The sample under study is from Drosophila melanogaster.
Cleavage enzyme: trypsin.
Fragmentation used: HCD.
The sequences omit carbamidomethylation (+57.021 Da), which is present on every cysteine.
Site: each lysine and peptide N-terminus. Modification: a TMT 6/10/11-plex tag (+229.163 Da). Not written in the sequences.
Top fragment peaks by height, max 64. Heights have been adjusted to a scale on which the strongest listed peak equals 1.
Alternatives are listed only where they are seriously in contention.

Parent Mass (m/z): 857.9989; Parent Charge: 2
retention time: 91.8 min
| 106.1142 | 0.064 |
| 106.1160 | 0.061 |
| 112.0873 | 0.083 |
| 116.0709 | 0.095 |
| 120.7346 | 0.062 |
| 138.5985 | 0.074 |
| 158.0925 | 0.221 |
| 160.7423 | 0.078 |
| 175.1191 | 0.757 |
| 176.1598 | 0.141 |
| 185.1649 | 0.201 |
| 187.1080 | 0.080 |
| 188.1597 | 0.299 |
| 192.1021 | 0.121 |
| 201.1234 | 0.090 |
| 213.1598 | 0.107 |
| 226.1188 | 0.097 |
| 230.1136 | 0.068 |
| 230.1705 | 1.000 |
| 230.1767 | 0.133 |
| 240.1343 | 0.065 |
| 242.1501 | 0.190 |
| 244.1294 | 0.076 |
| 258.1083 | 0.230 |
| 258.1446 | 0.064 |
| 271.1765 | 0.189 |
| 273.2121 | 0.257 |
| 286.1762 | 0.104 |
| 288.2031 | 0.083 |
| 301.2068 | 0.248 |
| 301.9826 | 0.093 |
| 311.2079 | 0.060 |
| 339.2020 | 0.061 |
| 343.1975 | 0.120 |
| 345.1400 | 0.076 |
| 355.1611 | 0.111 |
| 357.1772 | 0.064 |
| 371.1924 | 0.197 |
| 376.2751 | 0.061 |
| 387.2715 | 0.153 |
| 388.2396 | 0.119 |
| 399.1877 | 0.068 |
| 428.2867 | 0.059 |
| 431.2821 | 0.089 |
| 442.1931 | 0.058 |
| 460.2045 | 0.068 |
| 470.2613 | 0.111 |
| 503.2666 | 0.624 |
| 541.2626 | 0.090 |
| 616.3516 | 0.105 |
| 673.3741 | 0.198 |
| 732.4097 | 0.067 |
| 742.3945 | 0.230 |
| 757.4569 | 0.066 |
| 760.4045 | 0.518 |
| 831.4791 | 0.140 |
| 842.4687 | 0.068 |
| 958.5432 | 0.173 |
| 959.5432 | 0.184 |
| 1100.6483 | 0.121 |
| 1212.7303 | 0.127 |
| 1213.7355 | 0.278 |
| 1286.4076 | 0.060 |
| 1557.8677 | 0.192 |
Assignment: ASDLGSVVIQEVLR - secure, 99%
Modified residues: only the fixed ones | Error: +0.3 ppm | Bond coverage: 10 of 13 | Precursor neutral mass: 1713.983 Da
Fragment ions: y1 at 175.1191; y2 at 288.2031; y3 at 387.2715; y6 at 757.4569; y11 at 1212.7303; b1 at 301.2068; b2 at 388.2396; b3 at 503.2666; b4 at 616.3516; b5 at 673.3741; b6 at 760.4045; b8 at 958.5432; y1-NH3 at 158.0925; y2-NH3 at 271.1765; b6-H2O at 742.3945; a1 at 273.2121; a6 at 732.4097; VI-CO internal at 185.1649; SV internal at 187.1080; VI internal at 213.1598; GSV-H2O internal at 226.1188; QE-CO internal at 230.1136; LGS-H2O internal at 240.1343; IQ internal at 242.1501; GSV internal at 244.1294; QE internal at 258.1083; LGS internal at 258.1446; SVV internal at 286.1762; GSVV internal at 343.1975; QEV internal at 357.1772; IQE internal at 371.1924; VIQE internal at 470.2613; immonium R-NH3 at 112.0873; whole tag at 230.1705; b8 isotope at 959.5432